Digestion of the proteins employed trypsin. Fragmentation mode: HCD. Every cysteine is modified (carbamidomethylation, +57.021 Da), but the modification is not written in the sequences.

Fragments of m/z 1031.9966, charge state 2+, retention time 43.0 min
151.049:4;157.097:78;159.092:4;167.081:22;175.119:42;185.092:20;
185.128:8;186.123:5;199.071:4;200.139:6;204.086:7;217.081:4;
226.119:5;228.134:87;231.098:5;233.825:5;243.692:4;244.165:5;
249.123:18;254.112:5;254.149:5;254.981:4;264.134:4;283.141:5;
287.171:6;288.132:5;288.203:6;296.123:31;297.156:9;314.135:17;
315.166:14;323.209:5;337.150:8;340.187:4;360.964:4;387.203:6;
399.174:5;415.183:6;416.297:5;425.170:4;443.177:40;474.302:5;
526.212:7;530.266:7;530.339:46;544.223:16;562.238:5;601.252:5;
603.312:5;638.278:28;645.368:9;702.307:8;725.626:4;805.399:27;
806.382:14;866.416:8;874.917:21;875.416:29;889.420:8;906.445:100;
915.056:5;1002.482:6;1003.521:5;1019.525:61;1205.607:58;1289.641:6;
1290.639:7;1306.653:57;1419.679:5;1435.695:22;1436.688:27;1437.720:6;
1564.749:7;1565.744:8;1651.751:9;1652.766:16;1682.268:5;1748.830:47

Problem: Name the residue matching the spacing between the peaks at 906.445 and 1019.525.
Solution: Gap of 113.080 observed, consistent with residue mass 113.084 for leucine or isoleucine (L/I).

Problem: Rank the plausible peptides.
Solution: [+43.0058]-LASPSEETWITCDNKIR (confidence 0.99)

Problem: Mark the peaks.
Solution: y1 (175.119) | y2 (288.203) | y3 (416.297) | y4 (530.339) | y5 (645.368) | y6 (805.399) | y7 (906.445) | y8 (1019.525) | y9 (1205.607) | y9++ (603.312) | y10 (1306.653) | y11 (1435.695) | y12 (1564.749) | y14 (1748.830) | y14++ (874.917) | b1 (157.097) | b2 (228.134) | b3 (315.166) | y7-NH3 (889.420) | y10-NH3 (1289.641) | b3-H2O (297.156) | a2 (200.139) | a3 (287.171) | int SP-H2O (167.081) | int SP (185.092) | int SE-H2O (199.071) | int SE (217.081) | int ET (231.098) | int TW (288.132) | int PSE-H2O (296.123) | int PSE (314.135) | int PSEE (443.177) | int PSEET (544.223) | W immonium (159.092) | y14++ isotope (875.416) | y10-NH3 isotope (1290.639) | y11 isotope (1436.688) | y12 isotope (1565.744)